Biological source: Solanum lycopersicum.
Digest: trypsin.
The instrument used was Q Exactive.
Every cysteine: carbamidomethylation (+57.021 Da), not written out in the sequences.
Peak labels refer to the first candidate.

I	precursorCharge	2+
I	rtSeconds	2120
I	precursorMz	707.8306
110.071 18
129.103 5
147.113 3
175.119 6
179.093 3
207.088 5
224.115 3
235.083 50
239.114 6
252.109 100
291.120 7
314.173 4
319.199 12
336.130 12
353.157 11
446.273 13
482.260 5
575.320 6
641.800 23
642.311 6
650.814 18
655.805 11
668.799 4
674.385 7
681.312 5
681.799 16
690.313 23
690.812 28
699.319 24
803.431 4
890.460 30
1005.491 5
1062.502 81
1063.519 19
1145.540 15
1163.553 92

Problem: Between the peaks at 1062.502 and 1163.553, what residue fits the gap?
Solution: The gap is 101.051, which matches threonine (T), residue mass 101.048.

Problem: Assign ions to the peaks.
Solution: 175.119 (y1 +R) | 446.273 (y4 +SAL) | 575.320 (y5 +E) | 674.385 (y6 +V) | 803.431 (y7 +E) | 890.460 (y8 +S) | 1005.491 (y9 +D) | 1062.502 (y10 +G) | 1163.553 (y11 +T) | 650.814 (y12++ +H) | 252.109 (b2 +NH) | 353.157 (b3 +T) | 1145.540 (y11-H2O) | 641.800 (y12-H2O++) | 235.083 (b2-NH3) | 336.130 (b3-NH3) | 224.115 (a2) | 699.319 (parent-NH3++) | 239.114 (int(HT)) | 110.071 (immonium H)

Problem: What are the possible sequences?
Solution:
1) NHTGDSEVESALR, probability 99%

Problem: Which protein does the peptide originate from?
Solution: trehalose-phosphatase (A0A3Q7HV25), residues 589 to 601 (not unique: other genes encoding it, 1).